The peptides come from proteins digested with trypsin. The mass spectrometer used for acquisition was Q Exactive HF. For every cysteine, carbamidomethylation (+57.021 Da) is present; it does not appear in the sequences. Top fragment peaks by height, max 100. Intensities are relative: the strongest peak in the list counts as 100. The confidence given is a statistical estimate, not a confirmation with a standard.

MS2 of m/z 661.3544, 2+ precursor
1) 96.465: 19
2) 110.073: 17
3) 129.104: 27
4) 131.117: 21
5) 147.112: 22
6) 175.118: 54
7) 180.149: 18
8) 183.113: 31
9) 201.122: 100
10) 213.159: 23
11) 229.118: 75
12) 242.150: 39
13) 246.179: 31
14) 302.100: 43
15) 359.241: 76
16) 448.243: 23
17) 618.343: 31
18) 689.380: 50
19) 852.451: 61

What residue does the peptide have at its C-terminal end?
Lysine, written K.

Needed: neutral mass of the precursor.
1320.694 Da [(m/z − 1.00728) × 2].

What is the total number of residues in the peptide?
The peptide is 12 residues long.

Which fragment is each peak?
147.11 [y1], 246.18 [y2], 448.24 [y4], 618.34 [y6], 689.38 [y7], 852.45 [y8], 229.12 [b2], 201.12 [a2], 213.16 [VI internal], 242.15 [IQ internal]

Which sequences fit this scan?
EVIQYAGISDVK (confident, 99%)

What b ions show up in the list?
b2.